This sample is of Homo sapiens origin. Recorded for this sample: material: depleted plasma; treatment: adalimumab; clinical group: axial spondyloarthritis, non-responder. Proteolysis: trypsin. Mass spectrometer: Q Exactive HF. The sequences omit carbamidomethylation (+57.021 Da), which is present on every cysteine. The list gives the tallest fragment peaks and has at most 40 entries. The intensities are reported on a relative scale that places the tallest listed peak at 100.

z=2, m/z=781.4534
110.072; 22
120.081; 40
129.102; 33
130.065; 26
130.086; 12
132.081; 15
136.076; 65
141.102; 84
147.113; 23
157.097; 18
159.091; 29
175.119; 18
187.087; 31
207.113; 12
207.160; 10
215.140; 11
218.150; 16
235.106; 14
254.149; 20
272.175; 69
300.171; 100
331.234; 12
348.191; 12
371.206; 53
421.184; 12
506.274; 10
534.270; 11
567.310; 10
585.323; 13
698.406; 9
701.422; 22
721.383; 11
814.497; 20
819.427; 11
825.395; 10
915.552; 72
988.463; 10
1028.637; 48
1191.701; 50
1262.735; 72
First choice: LWAYLTIQELLAK
Certainty: 99%
Runners-up: none
Elemental formula: C76H120N16O19 | Mass error: +0.4 ppm | Share of listed intensity explained: 68% | Cleavages seen: 9 of 12 | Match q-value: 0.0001 | Residues the ladder does not order: L1-W2, Q8-L10
Peak assignments: y1-H2O at 129.102, y1-NH3 at 130.086, imm(Y) at 136.076, y1 at 147.113, imm(W) at 159.091, int(AY-CO) at 207.113, int(LT) at 215.140, y2 at 218.150, int(AY) at 235.106, a2 at 272.175, b2 at 300.171, y3 at 331.234, int(AYL) at 348.191, b3 at 371.206, int(WAY) at 421.184, a4 at 506.274, b4 at 534.270, y6 at 701.422, y7 at 814.497, y8 at 915.552, y9 at 1028.637, y10 at 1191.701, y11 at 1262.735